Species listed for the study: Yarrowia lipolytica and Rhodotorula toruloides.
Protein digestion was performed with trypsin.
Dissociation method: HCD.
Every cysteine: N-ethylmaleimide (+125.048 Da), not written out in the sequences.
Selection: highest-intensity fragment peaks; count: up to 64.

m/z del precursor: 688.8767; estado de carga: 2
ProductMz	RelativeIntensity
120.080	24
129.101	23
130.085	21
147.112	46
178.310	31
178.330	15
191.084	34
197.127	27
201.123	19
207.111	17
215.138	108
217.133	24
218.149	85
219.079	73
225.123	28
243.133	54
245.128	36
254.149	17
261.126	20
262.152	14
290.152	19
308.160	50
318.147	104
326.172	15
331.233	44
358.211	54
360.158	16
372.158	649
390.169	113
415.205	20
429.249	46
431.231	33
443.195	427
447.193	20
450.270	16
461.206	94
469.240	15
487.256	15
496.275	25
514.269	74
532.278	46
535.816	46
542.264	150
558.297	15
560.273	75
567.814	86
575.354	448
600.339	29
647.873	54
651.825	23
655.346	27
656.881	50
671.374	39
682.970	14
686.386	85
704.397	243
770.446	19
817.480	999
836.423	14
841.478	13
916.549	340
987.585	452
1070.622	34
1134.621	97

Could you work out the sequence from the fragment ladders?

The precursor, m/z 688.8767 with charge state 2+, has neutral mass 1375.739 Da.

y series, C-terminal residue first, counted from water plus a proton (19.018):
y1 147.112: +128.094 = K
y2 218.149: +71.037 = A
y3 331.233: +113.084 = L/I
y5 575.354: +244.121 = perhaps F + P, or L/I + M (order unknown)
y6 704.397: +129.043 = E
y7 817.480: +113.083 = L/I
y8 916.549: +99.069 = V
y9 987.585: +71.036 = A
y10 1134.621: +147.036 = M(+15.99)
The last y ion falls 242.13 short of MH+, which corresponds to perhaps E + L/I, or K + N (order unknown)

b ladder (N-terminus first), start = proton (1.007):
b2 243.133: +242.126 = perhaps E + L/I, or K + N (order unknown)
b3 390.169: +147.036 = M(+15.99)
b4 461.206: +71.037 = A
b5 560.273: +99.067 = V

Result: <gap 242.126>M(ox)AVLE<gap 244.121>LAK, incomplete where a mass is shown. I and L are not distinguished.

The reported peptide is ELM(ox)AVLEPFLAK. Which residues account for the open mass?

EL weighs 242.127, for the gap of 242.126.
PF weighs 244.121, for the gap of 244.121.
The peptide's calculated mass is 1375.742 Da.

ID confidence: 0.99
Peak labels: {"imm. F": 120.080, "y1-H2O": 129.101, "y1-NH3": 130.085, "y1": 147.112, "M(ox)A-CO internal": 191.084, "y2-NH3": 201.123, "a2": 215.138, "PF-CO internal": 217.133, "y2": 218.149, "M(ox)A internal": 219.079, "b2-H2O": 225.123, "b2": 243.133, "PF internal": 245.128, "LM(ox) internal": 261.126, "M(ox)AV internal": 318.147, "b3-CH4SO": 326.172, "y3": 331.233, "PFL internal": 358.211, "b3-H2O": 372.158, "b3": 390.169, "PFLA internal": 429.249, "LM(ox)AV internal": 431.231, "b4-H2O": 443.195, "b4": 461.206, "LEPF internal": 487.256, "b5-CH4SO": 496.275, "a5": 532.278, "y10-CH4SO^2": 535.816, "b5-H2O": 542.264, "b5": 560.273, "y10^2": 567.814, "y5": 575.354, "b6-H2O": 655.346, "p-CH4SO^2": 656.881, "y6-H2O": 686.386, "y6": 704.397, "y7": 817.480, "y8": 916.549, "y9": 987.585, "y10-CH4SO": 1070.622, "y10": 1134.621}